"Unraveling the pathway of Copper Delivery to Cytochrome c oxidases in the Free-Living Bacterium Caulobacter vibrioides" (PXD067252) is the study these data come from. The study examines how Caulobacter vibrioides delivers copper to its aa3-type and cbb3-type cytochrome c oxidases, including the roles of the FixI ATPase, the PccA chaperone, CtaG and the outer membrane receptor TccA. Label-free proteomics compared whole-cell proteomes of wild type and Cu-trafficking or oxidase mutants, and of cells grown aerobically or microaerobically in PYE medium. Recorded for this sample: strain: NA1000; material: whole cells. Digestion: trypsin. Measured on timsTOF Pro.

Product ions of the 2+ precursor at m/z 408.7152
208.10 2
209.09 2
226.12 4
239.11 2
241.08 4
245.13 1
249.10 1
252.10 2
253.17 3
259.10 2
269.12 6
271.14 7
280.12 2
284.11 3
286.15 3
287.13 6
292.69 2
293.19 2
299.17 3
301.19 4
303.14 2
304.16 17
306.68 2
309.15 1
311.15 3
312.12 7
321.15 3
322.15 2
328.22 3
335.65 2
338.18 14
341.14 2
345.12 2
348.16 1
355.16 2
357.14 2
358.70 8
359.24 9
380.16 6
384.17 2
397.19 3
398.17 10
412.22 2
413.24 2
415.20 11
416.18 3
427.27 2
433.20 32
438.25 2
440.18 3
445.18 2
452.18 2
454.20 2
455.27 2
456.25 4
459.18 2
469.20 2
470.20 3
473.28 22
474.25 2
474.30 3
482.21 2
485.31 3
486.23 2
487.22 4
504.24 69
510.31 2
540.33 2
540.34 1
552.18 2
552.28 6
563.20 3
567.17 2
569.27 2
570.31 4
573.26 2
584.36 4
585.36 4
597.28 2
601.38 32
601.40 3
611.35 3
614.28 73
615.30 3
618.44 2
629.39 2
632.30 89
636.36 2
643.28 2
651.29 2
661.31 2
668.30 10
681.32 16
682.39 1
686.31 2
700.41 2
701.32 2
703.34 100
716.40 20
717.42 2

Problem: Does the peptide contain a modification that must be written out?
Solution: No, none to report.

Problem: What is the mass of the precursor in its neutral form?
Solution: The m/z less the proton mass (1.00728), all multiplied by 2, is 815.416 Da.

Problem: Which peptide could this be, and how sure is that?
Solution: LAQAEER
Certainty: 99%
Lower-ranked matches: -

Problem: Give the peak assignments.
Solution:
271.14	int AQA
286.15	y2-H2O
287.13	y2-NH3
304.16	y2
415.20	y3-H2O
416.18	y3-NH3
433.20	y3
486.23	y4-H2O
487.22	y4-NH3
504.24	y4
632.30	y5
686.31	y6-NH3
703.34	y6
Further peaks fit a co-eluting peptide: VDKNAIR (2+, m/z 408.24): y3 359.24, y4 473.28, y5 601.38, y6 716.40